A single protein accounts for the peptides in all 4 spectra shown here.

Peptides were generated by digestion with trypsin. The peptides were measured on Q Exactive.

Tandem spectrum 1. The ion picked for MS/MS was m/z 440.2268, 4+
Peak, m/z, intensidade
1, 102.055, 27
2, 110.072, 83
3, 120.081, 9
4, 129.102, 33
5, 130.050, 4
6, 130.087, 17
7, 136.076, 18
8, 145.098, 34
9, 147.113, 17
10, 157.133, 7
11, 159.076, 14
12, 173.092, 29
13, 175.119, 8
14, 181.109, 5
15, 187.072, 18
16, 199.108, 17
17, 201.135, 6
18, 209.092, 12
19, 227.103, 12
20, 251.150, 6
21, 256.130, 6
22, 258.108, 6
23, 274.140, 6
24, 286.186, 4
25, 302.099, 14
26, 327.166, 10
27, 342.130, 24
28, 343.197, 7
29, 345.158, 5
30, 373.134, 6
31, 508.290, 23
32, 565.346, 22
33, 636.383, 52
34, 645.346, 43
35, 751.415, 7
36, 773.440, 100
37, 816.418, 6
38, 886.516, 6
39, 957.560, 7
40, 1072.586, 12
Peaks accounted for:
102.055 → imm E
110.072 → imm H
129.102 → y1-H2O
130.087 → y1-NH3
136.076 → imm Y
145.098 → a2
147.113 → y1
159.076 → int DA-CO
173.092 → b2
187.072 → int DA
199.108 → int TP
209.092 → int PE-H2O
227.103 → int PE
251.150 → int IH
256.130 → b3-H2O
258.108 → int ADA
274.140 → b3
286.186 → y2-NH3
302.099 → int DAD
342.130 → int PED
373.134 → int DADA
565.346 → y4
636.383 → y5
773.440 → y6
957.560 → y8
1072.586 → y9
First choice: TATPEDADAIHAYVRK
Match probability: 99%

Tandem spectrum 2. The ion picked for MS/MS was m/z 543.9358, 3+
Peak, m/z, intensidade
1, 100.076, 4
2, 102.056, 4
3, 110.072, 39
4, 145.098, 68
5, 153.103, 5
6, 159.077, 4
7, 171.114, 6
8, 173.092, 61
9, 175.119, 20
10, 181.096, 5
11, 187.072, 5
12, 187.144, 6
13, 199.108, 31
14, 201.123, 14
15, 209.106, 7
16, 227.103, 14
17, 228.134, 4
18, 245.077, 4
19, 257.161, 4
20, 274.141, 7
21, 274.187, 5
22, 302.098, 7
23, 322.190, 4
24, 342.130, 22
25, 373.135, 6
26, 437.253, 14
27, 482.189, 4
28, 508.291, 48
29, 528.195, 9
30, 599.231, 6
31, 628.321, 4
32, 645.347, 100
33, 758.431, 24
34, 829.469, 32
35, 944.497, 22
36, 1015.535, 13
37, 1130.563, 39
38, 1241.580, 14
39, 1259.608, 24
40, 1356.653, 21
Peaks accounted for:
102.056 → imm E
110.072 → imm H
145.098 → a2
159.077 → int DA-CO
171.114 → int TP-CO
173.092 → b2
175.119 → y1
181.096 → int TP-H2O
187.072 → int DA
199.108 → int TP
209.106 → int HA
227.103 → int PE
245.077 → int ED
257.161 → y2-NH3
274.141 → b3
274.187 → y2
302.098 → int DAD
322.190 → int AIH
342.130 → int PED
373.135 → int DADA
437.253 → y3
508.291 → y4
528.195 → int PEDAD
599.231 → int PEDADA
628.321 → y5-NH3
645.347 → y5
758.431 → y6
829.469 → y7
944.497 → y8
1015.535 → y9
1130.563 → y10
1241.580 → y11-H2O
1259.608 → y11
1356.653 → y12
First choice: TATPEDADAIHAYVR
Match probability: 99%

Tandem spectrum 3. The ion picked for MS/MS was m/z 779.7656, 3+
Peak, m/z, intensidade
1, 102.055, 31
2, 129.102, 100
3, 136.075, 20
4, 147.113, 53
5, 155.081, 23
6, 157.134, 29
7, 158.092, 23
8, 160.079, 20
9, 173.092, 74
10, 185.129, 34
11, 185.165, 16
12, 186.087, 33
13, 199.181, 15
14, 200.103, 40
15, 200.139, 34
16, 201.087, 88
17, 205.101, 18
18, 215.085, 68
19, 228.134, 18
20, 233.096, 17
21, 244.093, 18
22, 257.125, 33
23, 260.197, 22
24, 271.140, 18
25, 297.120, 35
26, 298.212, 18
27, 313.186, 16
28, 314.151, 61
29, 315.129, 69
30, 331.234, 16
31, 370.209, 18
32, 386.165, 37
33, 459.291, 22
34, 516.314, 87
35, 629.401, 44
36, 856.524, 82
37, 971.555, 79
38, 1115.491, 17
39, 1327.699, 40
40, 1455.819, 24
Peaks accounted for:
102.055 → imm E
129.102 → y1-H2O
147.113 → y1
157.134 → int AL-CO
158.092 → int NA-CO
173.092 → a2
185.129 → int AL
186.087 → int NA
200.103 → int AQ
200.139 → int AK
201.087 → b2
228.134 → int NI
244.093 → int EN
257.125 → int GGAA
260.197 → y2
271.140 → int AQA
297.120 → b3-H2O
298.212 → int ALL
313.186 → int QAL
315.129 → b3
331.234 → y3
386.165 → b4
459.291 → y5
516.314 → y6
629.401 → y7
856.524 → y10
971.555 → y11
1455.819 → y15
First choice: AENAQALLAKENIDGGLIGGAALK
Match probability: 99%

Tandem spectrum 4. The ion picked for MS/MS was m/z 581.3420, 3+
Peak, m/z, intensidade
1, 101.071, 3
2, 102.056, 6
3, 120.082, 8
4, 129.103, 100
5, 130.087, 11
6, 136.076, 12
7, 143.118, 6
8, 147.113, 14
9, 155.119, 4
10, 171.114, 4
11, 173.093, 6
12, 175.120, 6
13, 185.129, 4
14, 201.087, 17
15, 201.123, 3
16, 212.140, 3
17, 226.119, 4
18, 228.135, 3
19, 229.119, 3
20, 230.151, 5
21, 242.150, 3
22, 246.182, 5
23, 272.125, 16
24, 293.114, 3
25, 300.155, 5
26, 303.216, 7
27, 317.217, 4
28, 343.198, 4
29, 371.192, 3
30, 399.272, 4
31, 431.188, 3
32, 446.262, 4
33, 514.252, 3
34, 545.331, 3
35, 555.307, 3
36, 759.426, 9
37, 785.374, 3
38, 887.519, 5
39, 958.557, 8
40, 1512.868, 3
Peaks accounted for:
102.056 → imm E
129.103 → y1-H2O
130.087 → y1-NH3
147.113 → y1
212.140 → b2-H2O
230.151 → b2
242.150 → int AVA
246.182 → y2
272.125 → int AEA
300.155 → int EAV
317.217 → y3
343.198 → int KDV
371.192 → int AEAV
446.262 → y4
545.331 → y5
759.426 → y7
887.519 → y8
958.557 → y9
1512.868 → y15
First choice: TKAEAVALAKDVVEAVK
Match probability: 99%

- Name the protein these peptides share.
  Triosephosphate isomerase (tpiA, A0A0B7GU76, Treponema phagedenis).

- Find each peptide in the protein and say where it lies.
  TKAEAVALAKDVVEAVK (15-31), TATPEDADAIHAYVR (176-190), TATPEDADAIHAYVRK (176-191), AENAQALLAKENIDGGLIGGAALK (215-238).

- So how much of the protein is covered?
  23%, that is 57 of 249 residues.